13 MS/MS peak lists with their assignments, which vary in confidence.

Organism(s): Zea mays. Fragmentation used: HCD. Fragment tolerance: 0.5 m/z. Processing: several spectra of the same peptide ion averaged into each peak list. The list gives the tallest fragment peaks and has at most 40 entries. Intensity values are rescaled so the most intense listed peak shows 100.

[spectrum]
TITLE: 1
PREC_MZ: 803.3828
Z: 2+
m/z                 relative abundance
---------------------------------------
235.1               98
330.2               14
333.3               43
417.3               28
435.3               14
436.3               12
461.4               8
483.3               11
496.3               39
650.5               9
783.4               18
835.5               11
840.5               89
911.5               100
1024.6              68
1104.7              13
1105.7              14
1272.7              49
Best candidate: AYVTFLAGDGDYWK (0.99)
Labelled peaks:
235.1,b2+
333.3,y2+
417.3,b4-H2O+
435.3,b4+
496.3,y3+
650.5,y5-H2O+
783.4,y6+
840.5,y7+
911.5,y8+
1024.6,y9+
1272.7,y11+

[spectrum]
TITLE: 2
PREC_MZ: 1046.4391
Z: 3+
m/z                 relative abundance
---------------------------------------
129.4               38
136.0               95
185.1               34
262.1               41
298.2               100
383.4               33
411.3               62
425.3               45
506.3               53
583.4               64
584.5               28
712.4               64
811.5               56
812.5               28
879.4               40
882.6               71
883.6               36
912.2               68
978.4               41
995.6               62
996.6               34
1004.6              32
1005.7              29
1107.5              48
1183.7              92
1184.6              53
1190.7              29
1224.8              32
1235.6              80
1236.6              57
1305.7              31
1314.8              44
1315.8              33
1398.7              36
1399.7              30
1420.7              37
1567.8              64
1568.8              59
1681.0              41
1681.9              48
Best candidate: DDFDRDDVEQ(deam)YFNYMGMLAVEGTYDK (0.60) or DDFDRDDVEQYFN(deam)YMGMLAVEGTYDK (0.40)
The doubt is over which residue is modified.
Labelled peaks (best match):
136.0,immonium Y
262.1,y2+
425.3,y3+
583.4,y5+
584.5,y5+ M+1
712.4,y6+
811.5,y7+
812.5,y7+ M+1
879.4,b7+
882.6,y8+
883.6,y8+ M+1
912.2,b14++
995.6,y9+
996.6,y9+ M+1
1107.5,b9+
1183.7,y11+
1184.6,y11+ M+1
1314.8,y12+
1315.8,y12+ M+1

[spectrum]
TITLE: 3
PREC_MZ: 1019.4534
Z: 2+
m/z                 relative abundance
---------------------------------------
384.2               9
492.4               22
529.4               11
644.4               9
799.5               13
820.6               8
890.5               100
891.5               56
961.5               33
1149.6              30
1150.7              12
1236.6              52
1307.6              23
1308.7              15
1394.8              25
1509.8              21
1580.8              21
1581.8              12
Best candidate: EISGAADSASTSAPWDETSR (0.90)
Labelled peaks:
492.4,y4+
529.4,b6+
644.4,b7+
890.5,y7+
891.5,y7+ M+1
961.5,y8+
1149.6,y10+
1150.7,y10+ M+1
1236.6,y11+
1307.6,y12+
1308.7,y12+ M+1
1394.8,y13+
1509.8,y14+
1580.8,y15+
1581.8,y15+ M+1

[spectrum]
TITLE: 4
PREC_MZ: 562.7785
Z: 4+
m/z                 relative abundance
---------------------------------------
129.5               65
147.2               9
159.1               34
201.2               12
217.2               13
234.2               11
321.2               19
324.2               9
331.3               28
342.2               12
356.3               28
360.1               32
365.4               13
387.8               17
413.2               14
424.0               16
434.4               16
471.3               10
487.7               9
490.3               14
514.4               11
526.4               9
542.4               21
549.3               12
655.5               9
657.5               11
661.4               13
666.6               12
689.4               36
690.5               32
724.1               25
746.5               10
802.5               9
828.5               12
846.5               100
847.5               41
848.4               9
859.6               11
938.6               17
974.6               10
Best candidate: FAHWFLDEDLKPAEDLSSK (0.99)
Labelled peaks:
147.2,y1+
159.1,immonium W
201.2,b2-H2O+
217.2,y2-NH3+
234.2,y2+
321.2,y3+
356.3,b3+
424.0,y8++
434.4,y4+
487.7,y9++
514.4,a4+
542.4,b4+
549.3,y5+
657.5,y12-H2O++
661.4,y6-NH3+ or a5+
666.6,y12++
689.4,b5+
724.1,y13++
802.5,b6+
828.5,y8-H2O+
846.5,y8+
847.5,y8+ M+1
974.6,y9+

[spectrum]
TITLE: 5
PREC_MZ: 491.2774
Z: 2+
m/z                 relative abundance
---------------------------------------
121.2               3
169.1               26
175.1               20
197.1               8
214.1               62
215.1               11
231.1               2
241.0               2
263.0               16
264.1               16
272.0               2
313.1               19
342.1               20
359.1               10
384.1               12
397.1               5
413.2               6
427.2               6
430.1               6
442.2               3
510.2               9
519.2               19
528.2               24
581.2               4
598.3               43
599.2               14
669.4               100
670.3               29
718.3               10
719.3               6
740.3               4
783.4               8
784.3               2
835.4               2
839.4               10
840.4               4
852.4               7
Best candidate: AAAVAAPAPSR (0.99)
Labelled peaks:
175.1,y1+
197.1,b3-NH3+
214.1,b3+
313.1,b4+
342.1,y3-NH3+
359.1,y3+
384.1,b5+
413.2,y4-NH3+
427.2,a6+
430.1,y4+
510.2,y5-NH3+
581.2,y6-NH3+
598.3,y6+
599.2,y6+ M+1
669.4,y7+
670.3,y7+ M+1
839.4,y9+
840.4,y9+ M+1

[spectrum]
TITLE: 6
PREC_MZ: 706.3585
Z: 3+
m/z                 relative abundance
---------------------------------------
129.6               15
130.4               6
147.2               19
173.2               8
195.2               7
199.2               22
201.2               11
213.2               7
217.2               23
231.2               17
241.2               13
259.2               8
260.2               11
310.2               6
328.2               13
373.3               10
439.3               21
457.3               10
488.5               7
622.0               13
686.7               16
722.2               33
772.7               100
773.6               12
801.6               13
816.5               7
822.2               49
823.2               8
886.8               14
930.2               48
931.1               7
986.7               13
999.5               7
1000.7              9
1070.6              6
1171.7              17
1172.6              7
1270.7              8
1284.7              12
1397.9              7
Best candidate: EESEVTAELDRLQEDLIK (0.99)
Labelled peaks:
147.2,y1+
231.2,a2+
241.2,b2-H2O+
259.2,b2+
260.2,y2+
328.2,b3-H2O+
373.3,y3+
457.3,b4-H2O+
488.5,y4+
622.0,y10++
686.7,y11++
722.2,y12++
772.7,y13++
822.2,y14++
886.8,y15++
930.2,y16++

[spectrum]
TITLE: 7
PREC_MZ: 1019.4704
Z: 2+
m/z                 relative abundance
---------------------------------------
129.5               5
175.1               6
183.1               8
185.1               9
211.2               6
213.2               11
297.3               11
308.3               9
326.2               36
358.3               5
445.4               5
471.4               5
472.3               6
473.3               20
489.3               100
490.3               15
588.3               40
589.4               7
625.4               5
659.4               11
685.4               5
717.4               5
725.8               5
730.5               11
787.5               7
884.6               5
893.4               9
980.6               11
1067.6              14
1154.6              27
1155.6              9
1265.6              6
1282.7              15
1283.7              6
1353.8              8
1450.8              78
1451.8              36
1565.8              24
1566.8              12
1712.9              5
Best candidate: DPLFDPAQSSSYAAVPC(cam)GR (0.99)
Labelled peaks:
175.1,y1+
185.1,a2+
213.2,b2+
308.3,b3-H2O+
326.2,b3+
445.4,a4+
471.4,y4-H2O+
472.3,y4-NH3+
473.3,b4+
489.3,y4+
490.3,y4+ M+1
588.3,y5+ or b5+
659.4,y6+
685.4,b6+
725.8,y14++
730.5,y7+
884.6,b8+
893.4,y8+
980.6,y9+
1067.6,y10+
1154.6,y11+
1155.6,y11+ M+1
1265.6,y12-NH3+
1282.7,y12+
1283.7,y12+ M+1
1353.8,y13+
1450.8,y14+
1451.8,y14+ M+1
1565.8,y15+
1566.8,y15+ M+1
1712.9,y16+

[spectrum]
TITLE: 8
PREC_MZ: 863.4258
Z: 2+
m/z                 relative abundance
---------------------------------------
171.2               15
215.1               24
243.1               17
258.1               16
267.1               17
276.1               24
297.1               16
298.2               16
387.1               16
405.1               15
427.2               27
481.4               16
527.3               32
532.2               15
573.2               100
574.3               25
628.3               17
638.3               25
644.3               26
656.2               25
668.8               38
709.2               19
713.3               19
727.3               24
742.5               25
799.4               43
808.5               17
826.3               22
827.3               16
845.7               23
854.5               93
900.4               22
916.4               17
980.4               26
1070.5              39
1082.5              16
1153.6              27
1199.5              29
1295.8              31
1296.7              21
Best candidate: ELFHEAVQQAPAEEK (0.99)
Labelled peaks:
215.1,a2+
243.1,b2+
258.1,y2-H2O+
276.1,y2+
387.1,y3-H2O+ or y7++
405.1,y3+
527.3,b4+
573.2,y5+
574.3,y5+ M+1
628.3,a5+
638.3,b5-H2O+
644.3,y6+
656.2,b5+
668.8,y12++
709.2,b6-H2O+
727.3,b6+
742.5,y13++
799.4,y14++
808.5,b7-H2O+
826.3,b7+
854.5,precursor-H2O++
900.4,y8+
1070.5,y10+
1082.5,b9+
1153.6,b10+
1199.5,y11+

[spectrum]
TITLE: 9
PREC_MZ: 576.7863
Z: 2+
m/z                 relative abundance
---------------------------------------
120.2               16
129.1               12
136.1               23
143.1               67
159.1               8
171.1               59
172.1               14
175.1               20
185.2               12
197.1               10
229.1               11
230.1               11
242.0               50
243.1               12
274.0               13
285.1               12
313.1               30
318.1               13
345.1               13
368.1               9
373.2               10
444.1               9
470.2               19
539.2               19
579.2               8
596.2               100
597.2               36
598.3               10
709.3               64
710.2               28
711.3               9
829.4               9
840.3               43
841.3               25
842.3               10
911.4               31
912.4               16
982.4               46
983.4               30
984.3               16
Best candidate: AVAAMIGGFC(cam)R (0.99)
Labelled peaks:
143.1,a2+
171.1,b2+
175.1,y1+
242.0,b3+
285.1,a4+
313.1,b4+
318.1,y2-NH3+
444.1,b5+
539.2,y4+ or b6-H2O+
579.2,y5-NH3+
596.2,y5+
597.2,y5+ M+1
709.3,y6+
710.2,y6+ M+1
840.3,y7+
841.3,y7+ M+1
911.4,y8+
912.4,y8+ M+1
982.4,y9+
983.4,y9+ M+1

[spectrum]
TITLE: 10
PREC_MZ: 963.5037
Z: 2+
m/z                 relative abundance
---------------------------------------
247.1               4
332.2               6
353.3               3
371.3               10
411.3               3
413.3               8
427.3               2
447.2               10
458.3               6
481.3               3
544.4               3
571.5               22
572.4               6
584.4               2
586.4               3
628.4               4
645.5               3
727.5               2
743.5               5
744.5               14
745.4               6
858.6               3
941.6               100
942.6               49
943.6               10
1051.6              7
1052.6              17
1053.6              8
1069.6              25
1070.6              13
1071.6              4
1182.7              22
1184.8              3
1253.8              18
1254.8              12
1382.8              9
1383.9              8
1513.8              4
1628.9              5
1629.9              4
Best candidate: ALIDMEALQPTGDLSPVR (0.99)
Labelled peaks:
353.3,y3-H2O+
371.3,y3+
413.3,b4+
458.3,y4+
544.4,b5+
571.5,y5+
572.4,y5+ M+1
645.5,a6+
727.5,b7-NH3+
743.5,y7+
744.5,b7+
745.4,b7+ M+1
941.6,y9+
942.6,y9+ M+1
1051.6,y10-H2O+
1052.6,y10-NH3+
1053.6,y10-NH3+ M+1
1069.6,y10+
1070.6,y10+ M+1
1182.7,y11+
1253.8,y12+
1254.8,y12+ M+1
1382.8,y13+
1383.9,y13+ M+1
1513.8,y14+
1628.9,y15+
1629.9,y15+ M+1

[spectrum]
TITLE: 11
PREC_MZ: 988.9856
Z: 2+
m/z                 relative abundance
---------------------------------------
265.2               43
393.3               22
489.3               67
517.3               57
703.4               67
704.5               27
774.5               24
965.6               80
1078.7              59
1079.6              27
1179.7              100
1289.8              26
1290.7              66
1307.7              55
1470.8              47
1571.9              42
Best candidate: ELYTYQTLDFWEQIK (0.99)
Labelled peaks:
489.3,b4-H2O+
517.3,y4+
703.4,y5+
704.5,y5+ M+1
965.6,y7+
1078.7,y8+
1079.6,y8+ M+1
1179.7,y9+
1289.8,y10-H2O+
1290.7,y10-NH3+
1307.7,y10+
1470.8,y11+
1571.9,y12+

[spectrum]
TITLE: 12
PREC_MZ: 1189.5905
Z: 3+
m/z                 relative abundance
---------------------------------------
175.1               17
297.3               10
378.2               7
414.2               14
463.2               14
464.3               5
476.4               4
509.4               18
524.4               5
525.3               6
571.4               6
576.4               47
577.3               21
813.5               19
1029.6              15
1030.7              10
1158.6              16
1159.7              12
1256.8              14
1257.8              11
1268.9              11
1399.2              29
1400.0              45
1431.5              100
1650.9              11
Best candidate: DTITYIPGVAAIEPSELM(ox)SYLQETDTTSIVHR (0.90)
Labelled peaks:
175.1,y1+
414.2,b4-NH3+
524.4,y4+
576.4,b5-H2O+
577.3,b5-H2O+ M+1
813.5,y7+
1029.6,y9+
1030.7,y9+ M+1
1158.6,y10+
1159.7,y10+ M+1
1268.9,y22++
1400.0,y12+

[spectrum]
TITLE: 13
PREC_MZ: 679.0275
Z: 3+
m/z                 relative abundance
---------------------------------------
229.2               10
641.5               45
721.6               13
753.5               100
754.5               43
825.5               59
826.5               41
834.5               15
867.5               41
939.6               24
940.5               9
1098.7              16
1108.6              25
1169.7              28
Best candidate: ERPQVSGALSGSLLGEAAHR (0.90)
Labelled peaks:
641.5,y13++
753.5,y7+
825.5,b8+
1169.7,b12+